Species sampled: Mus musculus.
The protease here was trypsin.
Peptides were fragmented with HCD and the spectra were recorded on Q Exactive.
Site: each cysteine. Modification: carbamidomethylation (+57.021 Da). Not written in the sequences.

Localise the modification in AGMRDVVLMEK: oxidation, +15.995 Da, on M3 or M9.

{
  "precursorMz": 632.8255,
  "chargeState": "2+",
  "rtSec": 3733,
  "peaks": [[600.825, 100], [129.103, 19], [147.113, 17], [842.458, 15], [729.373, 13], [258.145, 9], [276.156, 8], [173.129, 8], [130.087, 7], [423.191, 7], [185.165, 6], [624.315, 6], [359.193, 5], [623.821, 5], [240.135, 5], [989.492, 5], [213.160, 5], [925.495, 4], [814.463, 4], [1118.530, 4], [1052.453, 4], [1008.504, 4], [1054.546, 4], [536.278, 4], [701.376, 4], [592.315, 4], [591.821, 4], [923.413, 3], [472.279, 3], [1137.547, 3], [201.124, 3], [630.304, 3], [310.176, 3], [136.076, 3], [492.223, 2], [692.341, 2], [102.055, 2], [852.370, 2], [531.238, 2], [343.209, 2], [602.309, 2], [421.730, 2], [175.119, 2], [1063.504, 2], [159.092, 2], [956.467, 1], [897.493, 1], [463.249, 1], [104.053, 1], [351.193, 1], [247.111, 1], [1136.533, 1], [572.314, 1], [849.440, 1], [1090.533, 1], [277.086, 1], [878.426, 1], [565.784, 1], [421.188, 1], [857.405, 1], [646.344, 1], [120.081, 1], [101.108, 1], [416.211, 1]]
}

M9 accounts for y3 at 423.191, b7 at 729.373 and b8 at 842.458, which M3 cannot do. Assigned site M9: AGMRDVVLM[Oxidation]EK.

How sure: 99%
What each peak is:
mz,ion
101.108,imm(K)
102.055,imm(E)
104.053,imm(M)
129.103,y1-H2O
130.087,y1-NH3
147.113,y1
258.145,y2-H2O
276.156,y2
359.193,y6-NH3++
416.211,b4
421.730,b8++
423.191,y3
472.279,y4-CH4SO
531.238,b5
536.278,y4
600.825,parent-CH4SO++
602.309,a6
623.821,parent-H2O++
624.315,parent-NH3++
630.304,b6
701.376,a7
729.373,b7
814.463,a8
842.458,b8
849.440,y7
925.495,b9-CH4SO
989.492,b9
1118.530,b10
Apparently also in the isolation window: VLEACSIACNK/2 at m/z 632.81, with b2 213.160, y3 421.188, y4 492.223, y6 692.341, y7 852.370, y8 923.413, y9 1052.453